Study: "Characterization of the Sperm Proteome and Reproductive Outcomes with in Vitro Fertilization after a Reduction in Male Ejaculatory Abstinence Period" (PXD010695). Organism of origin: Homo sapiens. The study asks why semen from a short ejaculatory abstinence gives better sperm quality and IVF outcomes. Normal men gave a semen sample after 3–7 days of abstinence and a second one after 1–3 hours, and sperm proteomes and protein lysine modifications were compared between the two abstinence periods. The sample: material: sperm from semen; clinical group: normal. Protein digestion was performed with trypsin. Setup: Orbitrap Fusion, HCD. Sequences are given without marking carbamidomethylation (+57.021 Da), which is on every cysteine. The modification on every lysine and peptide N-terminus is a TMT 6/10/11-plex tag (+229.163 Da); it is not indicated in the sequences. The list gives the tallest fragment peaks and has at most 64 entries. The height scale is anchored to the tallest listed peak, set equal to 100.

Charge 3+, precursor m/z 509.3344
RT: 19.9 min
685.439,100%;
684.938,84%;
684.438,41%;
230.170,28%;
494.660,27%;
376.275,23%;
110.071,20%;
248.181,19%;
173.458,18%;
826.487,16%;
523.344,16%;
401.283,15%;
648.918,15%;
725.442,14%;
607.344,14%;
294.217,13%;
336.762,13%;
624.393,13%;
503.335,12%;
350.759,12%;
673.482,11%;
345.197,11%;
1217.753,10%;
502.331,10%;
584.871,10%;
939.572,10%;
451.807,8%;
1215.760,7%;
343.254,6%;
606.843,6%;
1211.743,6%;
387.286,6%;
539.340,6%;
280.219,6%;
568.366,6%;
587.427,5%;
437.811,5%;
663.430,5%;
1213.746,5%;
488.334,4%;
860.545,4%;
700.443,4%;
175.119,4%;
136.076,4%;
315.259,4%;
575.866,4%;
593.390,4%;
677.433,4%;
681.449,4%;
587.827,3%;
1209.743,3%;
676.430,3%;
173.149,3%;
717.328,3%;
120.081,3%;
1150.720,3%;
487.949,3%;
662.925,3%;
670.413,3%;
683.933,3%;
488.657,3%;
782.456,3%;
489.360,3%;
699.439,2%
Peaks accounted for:
- 376.275: y1
- 523.344: y2
- 624.393: y3
- 725.442: y4
- 826.487: y5
- 939.572: y6
- 587.427: b1
- 294.217: b1 2+
- 350.759: b2 2+
- 401.283: b3 2+
- 451.807: b4 2+
- 502.331: b5 2+
- 1150.720: b6
- 575.866: b6 2+
- 503.335: precursor-H2O 3+
- 120.081: immonium F
- 230.170: cleaved tag
Leading candidate: KITTTFK
Estimated confidence: confident, 99%
Close rivals: n/a
Calculated mass: 1524.9848 Da
Intensity explained: 28%
Cleavages seen: 6 of 6
Protein's organism: Homo sapiens